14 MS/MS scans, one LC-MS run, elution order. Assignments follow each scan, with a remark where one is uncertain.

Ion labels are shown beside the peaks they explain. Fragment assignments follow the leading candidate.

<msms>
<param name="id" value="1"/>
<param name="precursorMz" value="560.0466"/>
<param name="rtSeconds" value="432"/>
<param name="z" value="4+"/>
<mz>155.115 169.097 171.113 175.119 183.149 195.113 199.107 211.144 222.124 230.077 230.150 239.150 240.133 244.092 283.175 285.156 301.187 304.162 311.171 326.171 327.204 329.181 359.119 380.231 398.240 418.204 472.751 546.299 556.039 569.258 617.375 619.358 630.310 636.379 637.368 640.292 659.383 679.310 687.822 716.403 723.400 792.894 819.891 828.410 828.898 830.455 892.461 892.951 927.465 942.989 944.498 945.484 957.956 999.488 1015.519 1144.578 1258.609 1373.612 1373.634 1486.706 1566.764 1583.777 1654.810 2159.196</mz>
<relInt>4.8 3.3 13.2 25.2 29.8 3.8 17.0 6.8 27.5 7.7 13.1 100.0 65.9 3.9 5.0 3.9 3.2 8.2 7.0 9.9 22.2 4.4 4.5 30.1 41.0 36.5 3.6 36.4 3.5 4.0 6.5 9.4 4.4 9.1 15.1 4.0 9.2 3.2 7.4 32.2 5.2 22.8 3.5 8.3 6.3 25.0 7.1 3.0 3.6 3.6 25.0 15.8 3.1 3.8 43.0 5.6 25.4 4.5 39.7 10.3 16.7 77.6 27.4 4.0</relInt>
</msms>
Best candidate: not identified

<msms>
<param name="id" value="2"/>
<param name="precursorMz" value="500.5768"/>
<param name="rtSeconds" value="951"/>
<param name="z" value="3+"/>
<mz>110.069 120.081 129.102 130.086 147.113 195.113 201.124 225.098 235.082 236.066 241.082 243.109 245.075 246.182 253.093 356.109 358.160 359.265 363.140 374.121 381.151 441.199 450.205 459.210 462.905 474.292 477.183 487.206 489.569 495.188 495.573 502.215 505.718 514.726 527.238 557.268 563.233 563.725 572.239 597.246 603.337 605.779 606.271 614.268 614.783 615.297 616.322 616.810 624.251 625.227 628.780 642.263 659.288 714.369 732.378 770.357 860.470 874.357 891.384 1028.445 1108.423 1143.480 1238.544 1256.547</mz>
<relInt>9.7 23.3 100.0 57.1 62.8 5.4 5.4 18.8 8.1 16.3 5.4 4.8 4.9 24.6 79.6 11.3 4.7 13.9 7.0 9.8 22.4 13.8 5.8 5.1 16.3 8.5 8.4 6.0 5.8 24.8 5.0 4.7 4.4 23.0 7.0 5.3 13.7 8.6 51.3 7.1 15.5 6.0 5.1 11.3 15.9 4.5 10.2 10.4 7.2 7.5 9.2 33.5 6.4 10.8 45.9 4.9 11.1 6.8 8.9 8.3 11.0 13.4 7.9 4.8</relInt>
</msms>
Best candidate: no reliable match
Several fragments fit a peptide of similar m/z: DHQNFKEEDIVK (3+, m/z 501.25): y1 147.113, y2 246.182, b2 253.093, y3 359.265, b3 381.151, y4 474.292, y5 603.337, b5 642.263, y6 732.378, b6 770.357, y7 860.470, b8 1028.445, b10 1256.547

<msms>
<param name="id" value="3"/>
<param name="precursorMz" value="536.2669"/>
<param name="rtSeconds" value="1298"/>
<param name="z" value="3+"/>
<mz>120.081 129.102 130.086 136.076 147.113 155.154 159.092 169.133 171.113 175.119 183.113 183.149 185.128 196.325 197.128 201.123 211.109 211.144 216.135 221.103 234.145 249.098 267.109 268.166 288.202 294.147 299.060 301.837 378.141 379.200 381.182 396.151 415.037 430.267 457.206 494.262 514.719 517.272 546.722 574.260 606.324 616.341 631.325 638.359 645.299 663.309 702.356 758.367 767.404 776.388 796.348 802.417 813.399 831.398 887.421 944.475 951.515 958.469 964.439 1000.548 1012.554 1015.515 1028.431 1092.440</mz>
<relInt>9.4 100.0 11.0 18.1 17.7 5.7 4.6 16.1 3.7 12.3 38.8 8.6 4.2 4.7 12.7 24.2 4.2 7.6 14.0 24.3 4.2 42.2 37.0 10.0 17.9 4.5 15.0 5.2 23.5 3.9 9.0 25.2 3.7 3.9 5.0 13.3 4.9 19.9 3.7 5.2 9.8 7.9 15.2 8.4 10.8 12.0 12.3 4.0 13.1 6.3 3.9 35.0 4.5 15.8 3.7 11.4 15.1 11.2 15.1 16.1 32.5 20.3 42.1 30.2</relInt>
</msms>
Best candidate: no confident match

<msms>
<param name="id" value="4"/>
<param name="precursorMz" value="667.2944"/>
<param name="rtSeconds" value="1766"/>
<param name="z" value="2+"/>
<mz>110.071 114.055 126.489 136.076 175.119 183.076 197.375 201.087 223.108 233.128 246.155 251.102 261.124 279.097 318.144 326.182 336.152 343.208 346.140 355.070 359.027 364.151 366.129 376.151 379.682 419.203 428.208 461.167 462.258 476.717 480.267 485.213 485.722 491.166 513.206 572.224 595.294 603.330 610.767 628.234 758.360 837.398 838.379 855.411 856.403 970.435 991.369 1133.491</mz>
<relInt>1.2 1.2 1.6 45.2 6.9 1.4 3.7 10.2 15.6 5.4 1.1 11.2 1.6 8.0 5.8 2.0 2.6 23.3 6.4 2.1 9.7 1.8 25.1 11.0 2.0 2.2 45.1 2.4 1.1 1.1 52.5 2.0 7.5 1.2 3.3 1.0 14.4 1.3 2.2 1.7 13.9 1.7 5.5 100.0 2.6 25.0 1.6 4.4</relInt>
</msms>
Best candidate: unassigned

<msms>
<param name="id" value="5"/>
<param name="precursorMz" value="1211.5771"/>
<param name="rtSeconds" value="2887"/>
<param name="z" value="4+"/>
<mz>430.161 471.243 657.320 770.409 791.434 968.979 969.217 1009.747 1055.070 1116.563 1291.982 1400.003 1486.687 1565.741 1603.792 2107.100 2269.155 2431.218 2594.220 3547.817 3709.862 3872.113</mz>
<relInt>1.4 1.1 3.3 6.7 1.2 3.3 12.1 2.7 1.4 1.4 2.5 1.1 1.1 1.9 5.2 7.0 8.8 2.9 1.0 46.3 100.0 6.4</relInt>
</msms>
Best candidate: no confident match

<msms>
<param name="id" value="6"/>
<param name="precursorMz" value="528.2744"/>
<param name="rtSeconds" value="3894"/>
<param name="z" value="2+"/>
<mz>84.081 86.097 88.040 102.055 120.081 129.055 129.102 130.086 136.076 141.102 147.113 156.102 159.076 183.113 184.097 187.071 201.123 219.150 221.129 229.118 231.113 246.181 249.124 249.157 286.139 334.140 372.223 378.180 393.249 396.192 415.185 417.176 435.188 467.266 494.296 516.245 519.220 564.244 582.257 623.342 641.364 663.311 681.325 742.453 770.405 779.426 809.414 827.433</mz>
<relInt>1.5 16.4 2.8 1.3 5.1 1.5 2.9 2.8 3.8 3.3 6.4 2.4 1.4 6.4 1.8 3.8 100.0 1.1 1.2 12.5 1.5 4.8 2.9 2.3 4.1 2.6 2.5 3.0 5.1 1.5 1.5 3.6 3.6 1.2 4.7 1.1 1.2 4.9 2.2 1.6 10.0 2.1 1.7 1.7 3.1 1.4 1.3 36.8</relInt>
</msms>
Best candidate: no confident match

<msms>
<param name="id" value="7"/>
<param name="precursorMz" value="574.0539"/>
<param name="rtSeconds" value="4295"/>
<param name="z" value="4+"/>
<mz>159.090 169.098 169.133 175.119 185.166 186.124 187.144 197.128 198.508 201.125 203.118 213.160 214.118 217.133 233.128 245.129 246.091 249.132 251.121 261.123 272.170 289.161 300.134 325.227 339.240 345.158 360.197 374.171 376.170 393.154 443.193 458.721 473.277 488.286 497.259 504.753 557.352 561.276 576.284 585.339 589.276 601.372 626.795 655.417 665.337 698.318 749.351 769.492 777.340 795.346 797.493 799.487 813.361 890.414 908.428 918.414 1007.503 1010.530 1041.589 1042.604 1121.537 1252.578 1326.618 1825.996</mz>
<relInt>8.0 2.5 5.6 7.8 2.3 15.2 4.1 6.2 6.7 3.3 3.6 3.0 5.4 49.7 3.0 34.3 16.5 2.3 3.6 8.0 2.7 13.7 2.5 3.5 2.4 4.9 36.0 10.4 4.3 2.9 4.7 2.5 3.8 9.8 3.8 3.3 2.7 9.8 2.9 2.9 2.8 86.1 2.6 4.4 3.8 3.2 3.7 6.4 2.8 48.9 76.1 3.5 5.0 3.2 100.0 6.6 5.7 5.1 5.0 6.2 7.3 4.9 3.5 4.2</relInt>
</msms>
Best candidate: no peptide assigned

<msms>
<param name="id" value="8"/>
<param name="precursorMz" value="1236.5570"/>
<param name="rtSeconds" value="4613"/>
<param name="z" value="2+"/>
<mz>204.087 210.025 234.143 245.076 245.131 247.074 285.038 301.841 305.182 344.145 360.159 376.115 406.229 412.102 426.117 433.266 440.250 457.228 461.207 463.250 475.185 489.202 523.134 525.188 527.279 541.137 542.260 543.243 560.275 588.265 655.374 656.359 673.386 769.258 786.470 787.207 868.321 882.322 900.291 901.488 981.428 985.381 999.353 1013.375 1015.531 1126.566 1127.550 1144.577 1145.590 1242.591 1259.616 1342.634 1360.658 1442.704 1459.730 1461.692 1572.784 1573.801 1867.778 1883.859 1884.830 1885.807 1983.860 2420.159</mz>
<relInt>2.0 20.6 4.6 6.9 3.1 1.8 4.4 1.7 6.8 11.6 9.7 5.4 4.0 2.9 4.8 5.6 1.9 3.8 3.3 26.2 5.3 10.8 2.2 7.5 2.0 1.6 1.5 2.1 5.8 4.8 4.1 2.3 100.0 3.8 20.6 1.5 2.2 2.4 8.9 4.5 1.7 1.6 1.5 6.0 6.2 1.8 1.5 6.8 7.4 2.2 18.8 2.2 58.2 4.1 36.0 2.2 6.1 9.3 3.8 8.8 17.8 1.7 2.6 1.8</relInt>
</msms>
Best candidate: not identified

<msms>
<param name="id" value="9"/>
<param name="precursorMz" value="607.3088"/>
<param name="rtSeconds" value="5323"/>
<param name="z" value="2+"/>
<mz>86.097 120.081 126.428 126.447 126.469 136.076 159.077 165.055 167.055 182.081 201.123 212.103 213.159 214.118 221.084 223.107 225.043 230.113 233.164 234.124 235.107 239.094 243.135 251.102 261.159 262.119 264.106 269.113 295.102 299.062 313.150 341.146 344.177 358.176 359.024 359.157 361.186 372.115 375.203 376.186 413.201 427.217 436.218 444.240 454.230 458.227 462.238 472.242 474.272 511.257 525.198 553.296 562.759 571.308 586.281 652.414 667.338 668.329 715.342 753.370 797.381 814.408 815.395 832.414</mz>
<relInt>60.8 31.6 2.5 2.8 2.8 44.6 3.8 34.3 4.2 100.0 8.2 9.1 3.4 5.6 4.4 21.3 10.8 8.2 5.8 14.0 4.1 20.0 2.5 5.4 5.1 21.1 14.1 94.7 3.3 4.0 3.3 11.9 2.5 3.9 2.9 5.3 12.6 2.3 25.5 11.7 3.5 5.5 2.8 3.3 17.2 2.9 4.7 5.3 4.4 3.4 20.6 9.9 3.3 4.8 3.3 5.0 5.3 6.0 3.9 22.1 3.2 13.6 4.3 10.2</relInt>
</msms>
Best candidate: no confident match

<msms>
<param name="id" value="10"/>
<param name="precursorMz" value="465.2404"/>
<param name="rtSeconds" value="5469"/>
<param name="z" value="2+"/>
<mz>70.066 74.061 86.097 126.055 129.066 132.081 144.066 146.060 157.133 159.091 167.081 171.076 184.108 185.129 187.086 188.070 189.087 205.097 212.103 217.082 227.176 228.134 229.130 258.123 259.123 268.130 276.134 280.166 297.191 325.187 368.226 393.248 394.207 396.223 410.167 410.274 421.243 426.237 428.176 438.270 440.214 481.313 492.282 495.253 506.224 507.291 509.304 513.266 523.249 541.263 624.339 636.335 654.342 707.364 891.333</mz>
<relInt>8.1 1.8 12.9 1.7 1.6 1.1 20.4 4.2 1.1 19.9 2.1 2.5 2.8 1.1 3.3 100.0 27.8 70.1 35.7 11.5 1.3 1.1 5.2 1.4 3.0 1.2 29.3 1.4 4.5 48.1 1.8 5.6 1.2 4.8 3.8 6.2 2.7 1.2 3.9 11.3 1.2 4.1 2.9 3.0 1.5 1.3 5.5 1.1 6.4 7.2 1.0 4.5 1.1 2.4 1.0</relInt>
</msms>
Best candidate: unassigned

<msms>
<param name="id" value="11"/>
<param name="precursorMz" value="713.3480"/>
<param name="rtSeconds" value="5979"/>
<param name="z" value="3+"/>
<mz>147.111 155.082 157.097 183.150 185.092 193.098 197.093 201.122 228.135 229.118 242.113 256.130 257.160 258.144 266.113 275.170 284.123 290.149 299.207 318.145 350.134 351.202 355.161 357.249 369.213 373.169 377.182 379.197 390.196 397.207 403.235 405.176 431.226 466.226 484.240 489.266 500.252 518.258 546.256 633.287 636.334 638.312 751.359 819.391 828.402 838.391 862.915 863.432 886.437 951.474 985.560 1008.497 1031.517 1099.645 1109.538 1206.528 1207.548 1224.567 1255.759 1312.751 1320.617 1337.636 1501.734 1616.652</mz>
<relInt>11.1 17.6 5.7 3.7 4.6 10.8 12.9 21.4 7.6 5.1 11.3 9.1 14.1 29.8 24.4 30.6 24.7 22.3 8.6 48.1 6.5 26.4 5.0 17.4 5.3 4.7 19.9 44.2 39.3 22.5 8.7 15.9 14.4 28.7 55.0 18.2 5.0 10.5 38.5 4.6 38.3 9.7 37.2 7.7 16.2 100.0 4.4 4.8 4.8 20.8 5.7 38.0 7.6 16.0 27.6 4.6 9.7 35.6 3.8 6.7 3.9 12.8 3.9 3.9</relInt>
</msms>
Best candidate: none found

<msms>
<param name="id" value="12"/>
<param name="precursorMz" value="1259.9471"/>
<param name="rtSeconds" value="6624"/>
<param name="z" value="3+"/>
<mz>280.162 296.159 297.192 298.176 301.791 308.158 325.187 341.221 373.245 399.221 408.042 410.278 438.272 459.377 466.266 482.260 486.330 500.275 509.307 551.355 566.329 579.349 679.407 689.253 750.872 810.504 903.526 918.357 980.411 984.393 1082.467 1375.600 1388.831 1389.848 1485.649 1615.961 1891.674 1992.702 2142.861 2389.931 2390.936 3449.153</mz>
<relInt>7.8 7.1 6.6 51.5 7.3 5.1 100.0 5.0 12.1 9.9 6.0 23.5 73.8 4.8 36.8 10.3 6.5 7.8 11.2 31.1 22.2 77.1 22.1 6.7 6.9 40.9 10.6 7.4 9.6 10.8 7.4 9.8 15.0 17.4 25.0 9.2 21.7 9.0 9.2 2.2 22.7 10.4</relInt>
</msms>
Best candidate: not identified

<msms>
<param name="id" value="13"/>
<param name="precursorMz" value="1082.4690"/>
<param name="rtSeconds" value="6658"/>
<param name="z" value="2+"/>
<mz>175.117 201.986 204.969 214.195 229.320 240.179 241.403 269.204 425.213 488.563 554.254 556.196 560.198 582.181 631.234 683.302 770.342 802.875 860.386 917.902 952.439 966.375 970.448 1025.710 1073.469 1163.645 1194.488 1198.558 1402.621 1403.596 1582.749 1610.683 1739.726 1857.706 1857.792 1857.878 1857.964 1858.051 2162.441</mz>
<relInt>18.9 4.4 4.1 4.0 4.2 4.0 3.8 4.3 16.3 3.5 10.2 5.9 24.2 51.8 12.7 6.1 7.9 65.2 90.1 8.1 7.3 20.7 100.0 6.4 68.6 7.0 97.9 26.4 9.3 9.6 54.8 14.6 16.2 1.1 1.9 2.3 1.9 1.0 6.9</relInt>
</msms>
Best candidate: unidentified

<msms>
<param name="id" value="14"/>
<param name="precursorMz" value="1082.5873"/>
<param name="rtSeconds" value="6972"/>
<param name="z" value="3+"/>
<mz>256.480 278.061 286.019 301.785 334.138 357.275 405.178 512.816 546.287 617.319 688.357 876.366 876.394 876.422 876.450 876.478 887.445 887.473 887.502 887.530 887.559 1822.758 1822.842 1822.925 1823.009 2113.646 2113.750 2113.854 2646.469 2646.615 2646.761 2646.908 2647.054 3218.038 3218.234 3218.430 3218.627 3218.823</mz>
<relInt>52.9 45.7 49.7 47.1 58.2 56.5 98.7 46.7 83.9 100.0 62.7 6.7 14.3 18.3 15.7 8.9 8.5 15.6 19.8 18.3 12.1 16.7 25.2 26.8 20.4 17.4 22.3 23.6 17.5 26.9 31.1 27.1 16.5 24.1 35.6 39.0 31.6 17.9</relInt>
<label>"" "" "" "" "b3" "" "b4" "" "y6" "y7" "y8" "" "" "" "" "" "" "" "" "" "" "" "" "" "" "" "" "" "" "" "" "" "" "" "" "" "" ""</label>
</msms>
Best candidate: DAFAVQTAALPLLLPNPDLQGDVVVAAPTGSGK
Chance of being right: 0.60

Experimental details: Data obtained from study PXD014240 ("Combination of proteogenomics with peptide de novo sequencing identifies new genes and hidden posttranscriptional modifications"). Sampled organism(s): Sordaria macrospora. Proteolysis was carried out with trypsin.